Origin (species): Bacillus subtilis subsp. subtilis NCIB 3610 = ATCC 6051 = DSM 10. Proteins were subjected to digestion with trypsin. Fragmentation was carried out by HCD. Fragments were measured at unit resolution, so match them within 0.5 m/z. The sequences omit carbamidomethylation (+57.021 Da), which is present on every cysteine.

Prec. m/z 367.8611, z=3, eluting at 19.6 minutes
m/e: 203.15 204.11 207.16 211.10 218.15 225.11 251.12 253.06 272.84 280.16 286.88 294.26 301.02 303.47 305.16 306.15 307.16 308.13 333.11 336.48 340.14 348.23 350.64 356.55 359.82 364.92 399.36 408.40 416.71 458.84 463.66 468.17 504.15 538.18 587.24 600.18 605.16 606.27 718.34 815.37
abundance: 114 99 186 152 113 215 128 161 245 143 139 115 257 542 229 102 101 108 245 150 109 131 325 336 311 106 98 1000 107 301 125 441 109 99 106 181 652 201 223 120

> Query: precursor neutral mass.
The calculation (m/z − 1.00728) × 3 returns 1100.561 Da.

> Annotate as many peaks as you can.
y7++	408.40
y5	605.16
y5++	303.47
y4	468.17
y6-H2O++	350.64
y6++	359.82
y8++	458.84
y3	305.16
y6	718.34
y5 M+1	606.27
y7	815.37
y5-H2O++	294.26
y2	218.15
y5-H2O	587.24
b7++ or y7-H2O++	399.36

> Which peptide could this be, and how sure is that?
NATPIHYSAK (99%)

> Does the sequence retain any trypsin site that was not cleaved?
No missed sites.

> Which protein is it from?
Toxin YokI (yokI, O31998), residues 198 to 207.

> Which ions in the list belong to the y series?
y2, y3, y4, y5, y6, y7 and y8.